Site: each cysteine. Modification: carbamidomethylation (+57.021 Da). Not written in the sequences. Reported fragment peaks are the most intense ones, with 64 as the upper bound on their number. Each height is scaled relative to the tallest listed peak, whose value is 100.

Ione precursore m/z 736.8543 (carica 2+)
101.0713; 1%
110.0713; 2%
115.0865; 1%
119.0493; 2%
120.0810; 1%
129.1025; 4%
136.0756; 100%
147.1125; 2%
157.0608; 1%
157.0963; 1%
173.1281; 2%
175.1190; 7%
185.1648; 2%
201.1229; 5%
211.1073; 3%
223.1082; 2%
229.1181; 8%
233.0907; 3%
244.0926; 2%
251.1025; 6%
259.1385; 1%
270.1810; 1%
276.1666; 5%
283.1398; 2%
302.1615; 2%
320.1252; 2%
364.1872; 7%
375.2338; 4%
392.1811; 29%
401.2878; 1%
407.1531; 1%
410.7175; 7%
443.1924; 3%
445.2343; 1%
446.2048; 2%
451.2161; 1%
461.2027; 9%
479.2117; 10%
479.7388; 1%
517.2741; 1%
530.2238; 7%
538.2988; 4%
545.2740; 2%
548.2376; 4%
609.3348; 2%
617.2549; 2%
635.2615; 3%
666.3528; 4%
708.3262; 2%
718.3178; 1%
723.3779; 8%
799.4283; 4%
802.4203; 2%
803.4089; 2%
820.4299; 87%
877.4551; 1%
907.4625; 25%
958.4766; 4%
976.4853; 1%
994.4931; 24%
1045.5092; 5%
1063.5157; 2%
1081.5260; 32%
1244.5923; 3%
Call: (+27.99)-SLYSSSPGGAYVTR
Assignment confidence: likely, 80%
Runners-up: S(+27.99)LYSSSPGGAYVTR, long shot, 10%
Too few site-determining ions to place the modification firmly.
Protein match: Vimentin (Vim, P20152)
Protein's organism: Mus musculus
Precursor neutral mass: 1471.694 Da
Annotation under the best match:
101.0713; 1% (?)
110.0713; 2% (?)
115.0865; 1% (?)
119.0493; 2% (?)
120.0810; 1% (?)
129.1025; 4% (?)
136.0756; 100% (imm. Y)
147.1125; 2% (?)
157.0608; 1% (?)
157.0963; 1% (?)
173.1281; 2% (?)
175.1190; 7% (y1)
185.1648; 2% (?)
201.1229; 5% (a2)
211.1073; 3% (b2-H2O)
223.1082; 2% (int(YS-CO))
229.1181; 8% (b2)
233.0907; 3% (int(YS-H2O))
244.0926; 2% (?)
251.1025; 6% (int(YS))
259.1385; 1% (y2-NH3)
270.1810; 1% (?)
276.1666; 5% (y2)
283.1398; 2% (int(PGGA))
302.1615; 2% (?)
320.1252; 2% (?)
364.1872; 7% (a3)
375.2338; 4% (y3)
392.1811; 29% (b3)
401.2878; 1% (?)
407.1531; 1% (?)
410.7175; 7% (y8^2)
443.1924; 3% (?)
445.2343; 1% (y9-H2O^2)
446.2048; 2% (int(PGGAY))
451.2161; 1% (a4)
461.2027; 9% (b4-H2O)
479.2117; 10% (b4)
479.7388; 1% (?)
517.2741; 1% (?)
530.2238; 7% (?)
538.2988; 4% (y4)
545.2740; 2% (int(PGGAYV))
548.2376; 4% (b5-H2O)
609.3348; 2% (y5)
617.2549; 2% (?)
635.2615; 3% (b6-H2O)
666.3528; 4% (y6)
708.3262; 2% (?)
718.3178; 1% (?)
723.3779; 8% (y7)
799.4283; 4% (?)
802.4203; 2% (y8-H2O)
803.4089; 2% (y8-NH3)
820.4299; 87% (y8)
877.4551; 1% (?)
907.4625; 25% (y9)
958.4766; 4% (?)
976.4853; 1% (y10-H2O)
994.4931; 24% (y10)
1045.5092; 5% (?)
1063.5157; 2% (y11-H2O)
1081.5260; 32% (y11)
1244.5923; 3% (y12)

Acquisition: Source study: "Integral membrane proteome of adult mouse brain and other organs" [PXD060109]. Material from Mus musculus was analysed. Conditions of this sample: genotype: wild type; material: spleen; extract: integral membrane fraction (carbonate-extracted); time: adult. Proteins were digested with trypsin.